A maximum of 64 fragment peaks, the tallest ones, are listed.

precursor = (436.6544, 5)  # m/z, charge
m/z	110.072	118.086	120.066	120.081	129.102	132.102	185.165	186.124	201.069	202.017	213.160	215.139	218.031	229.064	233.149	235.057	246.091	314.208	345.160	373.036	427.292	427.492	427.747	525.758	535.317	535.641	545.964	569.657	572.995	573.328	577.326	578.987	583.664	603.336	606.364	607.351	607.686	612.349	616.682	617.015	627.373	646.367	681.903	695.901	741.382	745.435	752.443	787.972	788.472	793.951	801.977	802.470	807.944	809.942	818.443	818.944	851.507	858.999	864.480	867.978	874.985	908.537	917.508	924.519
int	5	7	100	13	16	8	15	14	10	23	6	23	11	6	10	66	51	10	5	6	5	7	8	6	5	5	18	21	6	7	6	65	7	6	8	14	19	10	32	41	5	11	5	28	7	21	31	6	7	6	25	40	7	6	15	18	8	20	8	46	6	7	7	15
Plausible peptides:
  MNVGKARGFFKKGDVVIVLT | 90%
Modified residues: none; Chemical formula: C100H167N27O25S; Calculated mass: 2178.2347 Da; Bond coverage: 7 of 19; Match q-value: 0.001; Protein match: Pyruvate kinase PKM (PKM, P14618); Protein positions: 494-513; Protein's organism: Homo sapiens; Neutral mass: 2178.236 Da; Order not fixed by the main ion series: M1-N2, G4-V15
Fragment matches: y(1) at 120.066; Imm-F at 120.081; y(2)-H2O at 215.139; b(2)-NH3 at 229.064; y(2) at 233.149; b(2) at 246.091; y(3)-H2O at 314.208; b(3) at 345.160; y(4)-H2O at 427.292; b(15)+++ at 545.964; b(16)+++ at 578.987; b(17)+++ at 616.682; b(17)+++ 13C at 617.015; b(15)++ at 818.443; b(15)++ 13C at 818.944; b(16)++ at 867.978; b(17)++ at 924.519

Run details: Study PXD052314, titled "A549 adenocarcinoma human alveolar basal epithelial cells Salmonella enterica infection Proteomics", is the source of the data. Species in the dataset: Escherichia coli and Homo sapiens. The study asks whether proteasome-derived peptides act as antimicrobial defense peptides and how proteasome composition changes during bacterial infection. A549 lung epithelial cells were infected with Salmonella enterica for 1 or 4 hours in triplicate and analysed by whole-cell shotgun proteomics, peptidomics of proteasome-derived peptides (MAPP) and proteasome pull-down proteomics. Which protease was used? None; the peptides were measured undigested. Instrument: Orbitrap Exploris 480; fragmentation: HCD.